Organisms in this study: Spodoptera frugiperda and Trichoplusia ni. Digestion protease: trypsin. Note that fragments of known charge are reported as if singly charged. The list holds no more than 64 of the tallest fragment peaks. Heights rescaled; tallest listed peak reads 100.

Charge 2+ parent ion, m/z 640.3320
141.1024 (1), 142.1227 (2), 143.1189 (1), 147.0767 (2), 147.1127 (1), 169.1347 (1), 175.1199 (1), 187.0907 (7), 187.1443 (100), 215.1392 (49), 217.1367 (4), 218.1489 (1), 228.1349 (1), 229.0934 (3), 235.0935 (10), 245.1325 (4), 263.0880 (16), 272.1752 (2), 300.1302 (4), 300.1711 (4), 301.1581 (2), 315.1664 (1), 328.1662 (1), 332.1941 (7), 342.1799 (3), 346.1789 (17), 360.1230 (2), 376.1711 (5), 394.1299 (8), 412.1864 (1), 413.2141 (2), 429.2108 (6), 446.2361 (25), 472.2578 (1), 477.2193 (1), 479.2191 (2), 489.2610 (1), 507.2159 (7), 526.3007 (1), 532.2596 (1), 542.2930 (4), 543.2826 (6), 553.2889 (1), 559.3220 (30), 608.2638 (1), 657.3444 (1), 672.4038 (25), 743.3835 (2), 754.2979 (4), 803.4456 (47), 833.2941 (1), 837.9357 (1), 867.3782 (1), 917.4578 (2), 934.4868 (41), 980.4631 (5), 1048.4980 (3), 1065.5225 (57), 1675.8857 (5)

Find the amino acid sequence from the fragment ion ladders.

With a charge of 2+, the precursor at m/z 640.3320 amounts to 1278.649 Da as a neutral molecule.

The y ions, taken from the C-terminus, build up from water plus a proton (19.018):
y1 147.1127: +128.0949 = K
y2 218.1489: +71.0362 = A
y3 332.1941: +114.0452 = N
y4 446.2361: +114.0420 = N
y5 559.3220: +113.0859 = L/I
y6 672.4038: +113.0818 = L/I
y7 803.4456: +131.0418 = M
y8 934.4868: +131.0412 = M
y9 1065.5225: +131.0357 = M
End of the y ladder to MH+: 214.13 = maybe L/I + T; order not shown

b series, read from the N-terminus, starting from a proton (1.007):
b2 215.1392: +214.1319 = maybe L/I + T; order not shown
b3 346.1789: +131.0397 = M
b4 477.2193: +131.0404 = M
b5 608.2638: +131.0445 = M

Together the steps give [gap 214.1319]MMMLLNNAK, with each open stretch written as its mass. Any L could be I.

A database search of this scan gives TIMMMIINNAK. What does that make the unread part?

Gap 214.1319 -> TI (214.132)
Calculated mass 1278.650 Da; observed 1278.649 Da.

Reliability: 99%
Peak annotations:
187.14  a_2
1065.52  y_9
215.14  b_2
803.45  y_7
934.49  y_8
559.32  y_5
446.24  y_4
672.40  y_6
346.18  b_3
263.09  internal MM
235.09  internal MM-CO
394.13  internal MMM
507.22  internal IMMM
332.19  y_3
429.21  y_4-NH3
376.17  internal IMM
245.13  internal IM
542.29  y_5-NH3
300.13  internal NNA
217.14  internal IM-CO
1048.50  y_9-NH3
229.09  internal NN
342.18  internal INN
413.21  internal INNA
917.46  y_8-NH3
315.17  y_3-NH3
328.17  b_3-H2O
218.15  y_2
608.26  b_5
477.22  b_4
472.26  internal MIIN
147.11  y_1
228.13  internal IN